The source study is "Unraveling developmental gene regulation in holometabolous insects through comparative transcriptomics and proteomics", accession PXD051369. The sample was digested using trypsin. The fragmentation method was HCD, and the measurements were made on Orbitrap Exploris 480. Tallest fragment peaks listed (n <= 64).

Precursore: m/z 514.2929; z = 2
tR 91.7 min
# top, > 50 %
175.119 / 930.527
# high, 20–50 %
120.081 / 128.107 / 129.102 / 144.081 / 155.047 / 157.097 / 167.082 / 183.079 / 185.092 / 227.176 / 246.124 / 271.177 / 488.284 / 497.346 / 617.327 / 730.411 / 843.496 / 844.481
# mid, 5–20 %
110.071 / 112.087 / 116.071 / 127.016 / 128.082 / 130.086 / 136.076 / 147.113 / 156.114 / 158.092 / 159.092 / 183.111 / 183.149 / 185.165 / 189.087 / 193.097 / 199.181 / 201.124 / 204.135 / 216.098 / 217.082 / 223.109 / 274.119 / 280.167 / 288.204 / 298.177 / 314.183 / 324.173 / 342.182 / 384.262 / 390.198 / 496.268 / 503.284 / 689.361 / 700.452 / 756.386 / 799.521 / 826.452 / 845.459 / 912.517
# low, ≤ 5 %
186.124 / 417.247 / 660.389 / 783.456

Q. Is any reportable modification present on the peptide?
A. No reportable modification.

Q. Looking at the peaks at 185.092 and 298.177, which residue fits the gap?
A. The separation is 113.085, consistent with leucine or isoleucine (L/I) at residue mass 113.084.

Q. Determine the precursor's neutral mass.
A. Result 1026.571 Da; calc: (m/z − 1.00728) × 2.

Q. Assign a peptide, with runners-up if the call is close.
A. {"PSLLEALER": 0.99}

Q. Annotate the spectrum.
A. {"175.119": "y1 +R", "417.247": "y3 +LE", "488.284": "y4 +A", "617.327": "y5 +E", "730.411": "y6 +L", "843.496": "y7 +L", "930.527": "y8 +S", "185.092": "b2 +PS", "298.177": "b3 +L", "158.092": "y1-NH3", "912.517": "y8-H2O", "167.082": "b2-H2O", "280.167": "b3-H2O", "157.097": "a2", "183.111": "internal SL-H2O", "199.181": "internal LL-CO", "201.124": "internal SL", "227.176": "internal LL", "112.087": "immonium R-NH3"}

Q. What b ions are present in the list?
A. b2 and b3.

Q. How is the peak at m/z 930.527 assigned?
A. The peak at m/z 930.527 belongs to y8, i.e. the last 8 residues (SLLEALER), charge 1+.

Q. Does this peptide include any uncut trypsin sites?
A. No missed cleavages.